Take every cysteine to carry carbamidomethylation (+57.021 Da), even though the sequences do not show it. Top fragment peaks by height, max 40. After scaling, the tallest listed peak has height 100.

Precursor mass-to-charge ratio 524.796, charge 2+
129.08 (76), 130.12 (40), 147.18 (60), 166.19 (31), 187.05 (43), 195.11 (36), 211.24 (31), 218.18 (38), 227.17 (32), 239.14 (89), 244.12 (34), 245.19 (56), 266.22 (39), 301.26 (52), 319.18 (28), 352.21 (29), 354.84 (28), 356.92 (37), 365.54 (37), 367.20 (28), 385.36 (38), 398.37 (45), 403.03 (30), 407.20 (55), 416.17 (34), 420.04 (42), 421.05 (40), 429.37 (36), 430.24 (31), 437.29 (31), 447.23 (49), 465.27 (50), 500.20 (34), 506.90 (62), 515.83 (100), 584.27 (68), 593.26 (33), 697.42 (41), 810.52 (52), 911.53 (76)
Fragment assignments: precursor-18^2 515.83, b(2) 239.14, y(1)-18 129.08, y(8) 911.53, y(5) 584.27, y(1) 147.18, y(7) 810.52, b(4) 465.27, y(4) 447.23, y(6) 697.42, y(2) 218.18, a(2) 211.24, b(3) 352.21, y(3) 319.18
Candidate: HTILHQTAK [99%]
Modified residues: none
Elemental formula: C46H77N15O13
Monoisotopic mass: 1047.5825 Da
Share of listed intensity explained: 44%
Species: Homo sapiens
Precursor neutral mass: 1047.577 Da
Specificity: one end was not made by the enzyme
Order taken from the database: none

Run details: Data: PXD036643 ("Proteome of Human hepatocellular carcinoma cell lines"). Organism(s): Homo sapiens. Peptides were generated by digestion with trypsin. Measured on Q Exactive HF (HCD). Low-resolution MS/MS; allow 0.5 m/z on fragment masses.